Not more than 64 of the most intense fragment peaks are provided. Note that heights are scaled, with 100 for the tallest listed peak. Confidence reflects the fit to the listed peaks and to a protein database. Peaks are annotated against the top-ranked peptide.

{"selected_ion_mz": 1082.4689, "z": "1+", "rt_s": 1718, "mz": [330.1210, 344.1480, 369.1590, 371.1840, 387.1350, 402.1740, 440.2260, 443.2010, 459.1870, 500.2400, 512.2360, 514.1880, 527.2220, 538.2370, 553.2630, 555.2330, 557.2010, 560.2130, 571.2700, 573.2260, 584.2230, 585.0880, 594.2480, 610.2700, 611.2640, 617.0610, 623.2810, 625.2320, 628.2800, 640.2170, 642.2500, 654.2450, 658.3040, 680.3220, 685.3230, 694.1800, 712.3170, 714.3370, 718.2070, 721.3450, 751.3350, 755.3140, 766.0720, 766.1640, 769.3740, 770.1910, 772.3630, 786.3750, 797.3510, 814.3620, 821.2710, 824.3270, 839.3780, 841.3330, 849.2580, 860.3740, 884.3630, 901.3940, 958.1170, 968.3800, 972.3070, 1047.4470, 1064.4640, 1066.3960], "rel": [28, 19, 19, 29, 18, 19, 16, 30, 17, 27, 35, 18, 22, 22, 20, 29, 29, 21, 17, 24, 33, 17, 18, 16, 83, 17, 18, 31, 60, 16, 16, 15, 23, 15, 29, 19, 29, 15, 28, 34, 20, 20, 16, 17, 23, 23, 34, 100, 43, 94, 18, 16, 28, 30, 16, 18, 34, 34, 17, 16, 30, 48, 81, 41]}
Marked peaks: 330.12: EEA internal; 371.18: b3; 402.17: AGWS internal; 500.24: b4; 553.26: b5-H2O; 571.27: b5; 610.27: b6-H2O; 611.26: b6-NH3; 628.28: b6; 712.32: y6; 786.38: a7; 797.35: b7-NH3; 814.36: b7; 841.33: y7; 884.36: b8-NH3; 901.39: b8; 1064.46: prec-H2O
Best candidate: QIEEAGWSY
Confidence in the match: 99%
Modifications: none
Monoisotopic mass: 1081.4716 Da
Precursor mass error: -9.3 ppm
Cleavages seen: 7 of 8
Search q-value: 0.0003
Protein match: ATP-dependent 6-phosphofructokinase, muscle type (PFKM, P08237)
Protein positions: 447-455
Taxon: Homo sapiens
Precursor neutral mass: 1081.462 Da
Order not fixed by the main ion series: Q1-I2

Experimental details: Origin (species): Homo sapiens. The sample: material: pleural effusion cells; clinical group: epithelioid malignant pleural mesothelioma; extract: HLA class I peptides (W6/32 immunoprecipitation). Enzyme: none (no digestion step). The peptides were measured on Bruker Daltonics timsTOF series.